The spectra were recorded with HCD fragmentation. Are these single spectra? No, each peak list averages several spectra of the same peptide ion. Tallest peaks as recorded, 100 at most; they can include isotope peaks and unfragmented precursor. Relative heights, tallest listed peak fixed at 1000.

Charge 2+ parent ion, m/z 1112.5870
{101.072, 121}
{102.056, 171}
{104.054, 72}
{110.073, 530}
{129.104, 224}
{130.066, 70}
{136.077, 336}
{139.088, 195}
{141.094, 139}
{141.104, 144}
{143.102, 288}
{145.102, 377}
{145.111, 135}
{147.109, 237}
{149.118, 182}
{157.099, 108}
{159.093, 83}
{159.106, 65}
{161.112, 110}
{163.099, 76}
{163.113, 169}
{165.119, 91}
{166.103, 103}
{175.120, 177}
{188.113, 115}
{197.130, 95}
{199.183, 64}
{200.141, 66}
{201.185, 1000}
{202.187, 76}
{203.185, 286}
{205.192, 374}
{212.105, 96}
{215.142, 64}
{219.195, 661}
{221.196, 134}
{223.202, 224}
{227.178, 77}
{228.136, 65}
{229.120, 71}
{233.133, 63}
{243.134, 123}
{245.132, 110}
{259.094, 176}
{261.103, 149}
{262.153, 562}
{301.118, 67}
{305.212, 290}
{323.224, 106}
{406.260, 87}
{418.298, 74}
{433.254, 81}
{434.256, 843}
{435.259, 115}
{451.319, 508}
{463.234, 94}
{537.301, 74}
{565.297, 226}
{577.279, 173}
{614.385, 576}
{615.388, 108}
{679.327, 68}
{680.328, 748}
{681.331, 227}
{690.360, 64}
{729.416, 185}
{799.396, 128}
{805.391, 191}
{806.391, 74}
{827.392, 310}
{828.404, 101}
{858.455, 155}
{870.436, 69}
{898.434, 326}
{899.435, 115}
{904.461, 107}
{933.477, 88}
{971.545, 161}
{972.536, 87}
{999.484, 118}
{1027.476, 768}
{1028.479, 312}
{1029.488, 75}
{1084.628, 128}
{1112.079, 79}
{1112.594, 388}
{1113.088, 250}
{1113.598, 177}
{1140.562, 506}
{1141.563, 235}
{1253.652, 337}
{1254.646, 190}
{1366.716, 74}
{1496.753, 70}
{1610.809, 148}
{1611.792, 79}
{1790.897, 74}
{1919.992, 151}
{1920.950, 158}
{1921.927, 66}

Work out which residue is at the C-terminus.
K = lysine.

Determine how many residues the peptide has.
Number of residues: 13.

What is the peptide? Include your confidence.
(+304.21)-EMDFAELLLEDYK(+304.21), very high

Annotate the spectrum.
y1 451.319; y2 614.385; y3 729.416; y4 858.455; y5 971.545; y6 1084.628; y12 1790.897; b1 434.256; b2 565.297; b3 680.328; b4 827.392; b5 898.434; b6 1027.476; b7 1140.562; b8 1253.652; b9 1366.716; b11 1610.809; a1 406.260; a2 537.301; a4 799.396; a5 870.436; a6 999.484; prec++ 1112.594; imm(E) 102.056; imm(M) 104.054; imm(Y) 136.077; intact tag 305.212; b1 iso1 435.259; y2 iso1 615.388; b3 iso1 681.331; b4 iso1 828.404; b5 iso1 899.435; y5 iso1 972.536; b6 iso1 1028.479; b6 iso2 1029.488; prec++ iso1 1113.088; prec++ iso2 1113.598; b7 iso1 1141.563; b8 iso1 1254.646; b11 iso1 1611.792

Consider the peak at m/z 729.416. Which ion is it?
m/z 729.416 is due to y3, that is, the last 3 residues (DYK), charge 1+.

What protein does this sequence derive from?
Glutamate decarboxylase alpha (gadA, P69908), residues 430 to 442 (other genes whose proteins hold it: 1).

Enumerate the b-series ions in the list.
b1, b2, b3, b4, b5, b6, b7, b8, b9 and b11.